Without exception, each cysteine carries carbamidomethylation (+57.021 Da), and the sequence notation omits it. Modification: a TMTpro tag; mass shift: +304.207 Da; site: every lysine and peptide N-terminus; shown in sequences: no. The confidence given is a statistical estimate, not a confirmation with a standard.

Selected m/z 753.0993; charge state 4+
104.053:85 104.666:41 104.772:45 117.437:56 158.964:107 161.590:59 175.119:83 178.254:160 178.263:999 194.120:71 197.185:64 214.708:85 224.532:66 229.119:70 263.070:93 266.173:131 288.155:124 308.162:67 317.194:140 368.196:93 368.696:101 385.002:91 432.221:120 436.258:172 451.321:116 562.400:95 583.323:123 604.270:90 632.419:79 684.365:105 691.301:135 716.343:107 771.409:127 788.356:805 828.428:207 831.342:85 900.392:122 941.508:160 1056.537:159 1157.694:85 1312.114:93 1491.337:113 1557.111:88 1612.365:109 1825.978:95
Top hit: MFTSGIDLM[Oxidation]DMASELMQPSGDDAAR
Confidence: 55%
Lower-ranked matches: MFTSGIDLMDMASELM[Oxidation]QPSGDDAAR (confidence 35%); MFTSGIDLMDM[Oxidation]ASELMQPSGDDAAR (confidence 10%)
The doubt is over which residue is modified.
Species: Mus musculus | Measured neutral mass: 3008.368 Da
Peaks accounted for under the best match:
104.053,imm M
175.119,y1
229.119,internal ID
263.070,internal M[Oxidation]D
317.194,y3
432.221,y4
436.258,b1
583.323,b2
604.270,y6
684.365,b3
691.301,y7
771.409,b4
788.356,y8
828.428,b5
941.508,b6
1056.537,b7

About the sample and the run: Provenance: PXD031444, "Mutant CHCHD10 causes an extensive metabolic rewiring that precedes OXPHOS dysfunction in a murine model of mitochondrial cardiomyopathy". Sample species: Mus musculus. Sample conditions: material: heart. Digestion enzyme: trypsin. Peptides were fragmented with HCD and the spectra were recorded on Orbitrap Fusion Lumos.